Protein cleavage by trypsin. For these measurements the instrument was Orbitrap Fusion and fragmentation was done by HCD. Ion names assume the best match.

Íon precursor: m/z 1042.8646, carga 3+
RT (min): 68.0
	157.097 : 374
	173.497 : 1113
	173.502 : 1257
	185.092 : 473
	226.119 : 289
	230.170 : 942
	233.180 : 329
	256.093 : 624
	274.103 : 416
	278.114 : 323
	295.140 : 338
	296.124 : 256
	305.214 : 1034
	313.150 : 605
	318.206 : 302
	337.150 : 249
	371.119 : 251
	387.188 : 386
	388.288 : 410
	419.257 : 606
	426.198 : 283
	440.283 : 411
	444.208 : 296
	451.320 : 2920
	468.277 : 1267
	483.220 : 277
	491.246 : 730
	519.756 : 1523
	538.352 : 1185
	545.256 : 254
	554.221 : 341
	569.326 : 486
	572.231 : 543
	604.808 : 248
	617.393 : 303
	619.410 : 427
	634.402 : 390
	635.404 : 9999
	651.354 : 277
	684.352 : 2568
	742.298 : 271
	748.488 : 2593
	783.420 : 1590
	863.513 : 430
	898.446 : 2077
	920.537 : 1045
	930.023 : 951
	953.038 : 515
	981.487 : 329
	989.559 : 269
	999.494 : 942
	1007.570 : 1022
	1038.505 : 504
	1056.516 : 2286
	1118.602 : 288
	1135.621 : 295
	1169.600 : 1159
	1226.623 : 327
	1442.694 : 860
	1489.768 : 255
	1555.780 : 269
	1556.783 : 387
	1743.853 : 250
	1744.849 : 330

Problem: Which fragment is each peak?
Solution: 451.320 (y(1)), 538.352 (y(2)), 635.404 (y(3)), 318.206 (y(3)++), 748.488 (y(4)), 863.513 (y(5)), 920.537 (y(6)), 1007.570 (y(7)), 1135.621 (y(8)), 468.277 (b(1)), 569.326 (b(2)), 684.352 (b(3)), 783.420 (b(4)), 898.446 (b(5)), 999.494 (b(6)), 1056.516 (b(7)), 1169.600 (b(8)), 1226.623 (b(9)), 1442.694 (b(11)), 1555.780 (b(12)), 617.393 (y(3)-H2O), 989.559 (y(7)-H2O), 1118.602 (y(8)-NH3), 981.487 (b(6)-H2O), 1038.505 (b(7)-H2O), 440.283 (a(1)), 157.097 (int(PS-CO)), 185.092 (int(PS)), 256.093 (int(DTG-H2O)), 274.103 (int(DTG)), 387.188 (int(DTGL)), 305.214 (tag ion), 1556.783 (b(12) isotope)

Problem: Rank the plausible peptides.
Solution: (+304.21)-YTDVDTGLGTDLSM(+15.99)TTQSGDLPSK(+304.21)
Certainty: probable

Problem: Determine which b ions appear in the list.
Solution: b1, b2, b3, b4, b5, b6, b7, b8, b9, b11 and b12.

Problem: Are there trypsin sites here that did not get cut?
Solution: Missed sites: 0.

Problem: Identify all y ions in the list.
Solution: y1, y2, y3, y4, y5, y6, y7 and y8.

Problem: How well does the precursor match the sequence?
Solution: The calculated m/z comes out at 1042.8597, for an error of +4.7 ppm.